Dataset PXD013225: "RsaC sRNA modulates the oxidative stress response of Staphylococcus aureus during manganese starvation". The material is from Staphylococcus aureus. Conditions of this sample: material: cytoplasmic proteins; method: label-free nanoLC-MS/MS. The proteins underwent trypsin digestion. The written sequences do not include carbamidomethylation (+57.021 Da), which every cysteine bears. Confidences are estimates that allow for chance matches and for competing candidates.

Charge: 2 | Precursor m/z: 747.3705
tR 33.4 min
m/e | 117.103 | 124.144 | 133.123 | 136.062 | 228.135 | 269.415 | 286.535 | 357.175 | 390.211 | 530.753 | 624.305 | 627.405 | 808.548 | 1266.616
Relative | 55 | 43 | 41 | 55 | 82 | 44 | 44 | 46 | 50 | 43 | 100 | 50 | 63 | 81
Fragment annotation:
y3+ +SQR	390.211
y5+ +YA	624.305
y10+	1266.616
b2+ +VQ	228.135
b3+ +E	357.175
Best candidate: VQEEQQKYASQR, probability 90%
Precursor mass error: -0.4 ppm
Cleavages seen: 4 of 11
Organism: Staphylococcus aureus
Measured neutral mass: 1492.726 Da